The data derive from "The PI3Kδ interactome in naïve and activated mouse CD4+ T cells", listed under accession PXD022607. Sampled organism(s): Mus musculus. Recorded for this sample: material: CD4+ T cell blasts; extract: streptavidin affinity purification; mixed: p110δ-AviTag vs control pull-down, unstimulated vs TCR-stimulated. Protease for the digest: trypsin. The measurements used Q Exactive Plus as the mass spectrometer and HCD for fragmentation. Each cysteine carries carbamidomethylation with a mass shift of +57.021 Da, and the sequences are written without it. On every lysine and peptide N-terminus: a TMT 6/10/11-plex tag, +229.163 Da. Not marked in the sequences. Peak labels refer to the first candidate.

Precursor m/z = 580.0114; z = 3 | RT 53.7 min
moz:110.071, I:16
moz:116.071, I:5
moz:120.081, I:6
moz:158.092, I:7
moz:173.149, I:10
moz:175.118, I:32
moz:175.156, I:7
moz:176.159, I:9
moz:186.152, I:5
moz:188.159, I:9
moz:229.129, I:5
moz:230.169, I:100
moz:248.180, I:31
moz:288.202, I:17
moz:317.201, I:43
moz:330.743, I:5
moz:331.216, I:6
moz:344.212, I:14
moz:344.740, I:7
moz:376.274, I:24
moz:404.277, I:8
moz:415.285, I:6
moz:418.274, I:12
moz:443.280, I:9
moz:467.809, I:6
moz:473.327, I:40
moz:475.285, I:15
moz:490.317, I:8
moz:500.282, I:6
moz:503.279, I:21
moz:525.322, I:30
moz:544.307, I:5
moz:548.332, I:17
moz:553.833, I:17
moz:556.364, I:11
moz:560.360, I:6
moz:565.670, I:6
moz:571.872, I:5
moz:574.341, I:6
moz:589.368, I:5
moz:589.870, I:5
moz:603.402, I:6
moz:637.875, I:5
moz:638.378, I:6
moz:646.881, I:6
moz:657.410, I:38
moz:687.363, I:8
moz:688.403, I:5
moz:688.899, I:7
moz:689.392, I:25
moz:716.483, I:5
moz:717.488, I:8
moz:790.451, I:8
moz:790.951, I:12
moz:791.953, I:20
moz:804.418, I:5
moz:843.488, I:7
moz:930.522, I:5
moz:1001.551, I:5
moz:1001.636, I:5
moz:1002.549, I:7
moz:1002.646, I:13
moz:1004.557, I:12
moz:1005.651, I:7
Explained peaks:
  230.169 cleaved tag
  175.118 y1
  525.322 b5^2
  689.392 y7
  553.833 b6^2
  418.274 b3^2
  158.092 y1-NH3
  688.899 b9-NH3^2
  344.740 b2^2
  574.341 precursor-NH3^3
  638.378 b8-H2O^2 isotope
  120.081 imm. F
  467.809 b4^2
  331.216 b1
  646.881 b8^2
  804.418 y8
  229.129 y2-NH3
  637.875 b8-H2O^2
  688.403 b9-H2O^2
Sequence: TKFVDGVSTVAR
How sure: 99%
PTMs: only the fixed ones | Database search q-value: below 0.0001 | Neutral mass: 1737.012 Da | Residues whose order the peaks leave open: V7-S8, T9-A11